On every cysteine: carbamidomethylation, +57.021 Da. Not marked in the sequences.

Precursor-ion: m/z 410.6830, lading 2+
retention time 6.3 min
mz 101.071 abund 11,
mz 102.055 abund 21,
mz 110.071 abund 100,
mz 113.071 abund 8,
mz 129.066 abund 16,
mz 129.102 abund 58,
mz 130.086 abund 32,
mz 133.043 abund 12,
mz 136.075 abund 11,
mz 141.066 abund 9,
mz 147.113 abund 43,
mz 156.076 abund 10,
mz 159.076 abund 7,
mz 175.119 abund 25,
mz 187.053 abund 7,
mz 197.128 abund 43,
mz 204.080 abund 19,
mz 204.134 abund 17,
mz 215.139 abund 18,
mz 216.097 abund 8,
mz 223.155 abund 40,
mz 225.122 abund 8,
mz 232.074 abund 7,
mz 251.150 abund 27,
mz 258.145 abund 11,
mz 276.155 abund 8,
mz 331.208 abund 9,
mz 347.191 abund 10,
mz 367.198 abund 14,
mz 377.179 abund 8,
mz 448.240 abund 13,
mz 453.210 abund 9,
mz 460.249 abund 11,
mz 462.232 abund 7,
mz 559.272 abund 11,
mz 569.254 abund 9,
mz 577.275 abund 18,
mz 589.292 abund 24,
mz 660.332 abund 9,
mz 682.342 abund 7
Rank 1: CAEEGVR
Probability: 0.85
Competing matches: ACEEVGR [0.05]
Different peptides fit this precursor.
Modified residues: only the fixed ones
Chemical formula: C31H53N11O13S
Monoisotopic mass: 819.3545 Da
Mass error: -3.7 ppm
Explained intensity: 19%
Backbone bonds with an ion: 5 of 6
Neutral mass: 819.351 Da
Cleavage: one end was not made by the enzyme
Order not fixed by the main ion series: G5-V6
Matched peaks (best match): 175.12 = y_1, 331.21 = y_3, 460.25 = y_4, 589.29 = y_5, 660.33 = y_6, 232.07 = b_2, 133.04 = a_1, 204.08 = a_2, 102.06 = imm(E)

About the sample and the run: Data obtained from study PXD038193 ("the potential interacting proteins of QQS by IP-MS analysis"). Sampled organism(s): Arabidopsis thaliana. The peptides come from proteins digested with trypsin. Peptides were fragmented with HCD and the spectra were recorded on LTQ.